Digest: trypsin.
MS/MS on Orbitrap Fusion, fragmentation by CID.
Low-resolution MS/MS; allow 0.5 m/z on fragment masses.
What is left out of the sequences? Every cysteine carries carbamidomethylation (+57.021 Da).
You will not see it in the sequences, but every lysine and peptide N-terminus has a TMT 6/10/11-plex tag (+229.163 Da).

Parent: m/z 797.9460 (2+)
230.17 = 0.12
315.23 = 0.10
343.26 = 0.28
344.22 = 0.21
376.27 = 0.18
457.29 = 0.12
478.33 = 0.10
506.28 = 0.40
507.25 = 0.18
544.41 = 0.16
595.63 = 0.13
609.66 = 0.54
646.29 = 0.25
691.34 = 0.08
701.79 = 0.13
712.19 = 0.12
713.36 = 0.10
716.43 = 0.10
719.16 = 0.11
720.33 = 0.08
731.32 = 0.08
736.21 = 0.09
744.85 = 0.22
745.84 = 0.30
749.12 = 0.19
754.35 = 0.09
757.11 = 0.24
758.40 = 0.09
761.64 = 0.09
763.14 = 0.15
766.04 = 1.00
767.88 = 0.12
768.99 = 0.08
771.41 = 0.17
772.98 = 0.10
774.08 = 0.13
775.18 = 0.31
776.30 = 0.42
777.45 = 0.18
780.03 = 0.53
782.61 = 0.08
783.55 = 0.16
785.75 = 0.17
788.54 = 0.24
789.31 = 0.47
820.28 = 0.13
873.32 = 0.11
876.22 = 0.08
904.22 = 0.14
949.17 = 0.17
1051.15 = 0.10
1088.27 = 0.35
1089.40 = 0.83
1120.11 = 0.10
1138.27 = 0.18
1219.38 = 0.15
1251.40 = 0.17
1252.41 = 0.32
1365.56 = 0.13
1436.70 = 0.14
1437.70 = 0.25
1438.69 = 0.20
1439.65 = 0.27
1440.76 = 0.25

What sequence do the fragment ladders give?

The precursor m/z of 797.9460 at charge 2+ translates to a neutral mass of 1593.877 Da.

Reading from the C-terminal end, the y series starts at water plus a proton (19.018):
y1 376.27: +357.25 = K(+229.16)
y? 646.29: +270.02 = a mass that would fit N + R
y? 775.18: +128.89 = E
y? 904.22: +129.04 = E
y? 1138.27: +234.05 = a mass that would fit A + Y, or F + S, or H + P, or M(+15.99) + S
y? 1251.40: +113.13 = L/I
Final y -> MH+: 343.48 = N with the terminal +229.16

We read the b series from the N-terminus, starting from a proton (1.007):
b2 457.29: +456.28 = a mass that would fit A + R, or L/I + N, or Q + V, after taking off the terminal +229.16
b3 544.41: +87.12 = S
b4 691.34: +146.93 = F
b5 820.28: +128.94 = E
b6 949.17: +128.89 = E
b? 1219.38: +270.21 = a mass that would fit N + R
Remaining mass between the last b ion and MH+ - H2O: 357.49 = K(+229.16)

From these steps alone: NLSFEE<gap 270.21>K. L stands for leucine or isoleucine, which have the same mass.

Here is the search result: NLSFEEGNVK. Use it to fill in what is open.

Gap 270.21 -> GNV (270.133)
Total: 1593.877 Da calculated, 1593.877 Da from the precursor.

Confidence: 99%
Explained peaks:
- 376.27: y1
- 457.29: b2
- 544.41: b3
- 646.29: y4
- 691.34: b4
- 775.18: y5
- 820.28: b5
- 904.22: y6
- 949.17: b6
- 1138.27: y8
- 1219.38: b9
- 1251.40: y9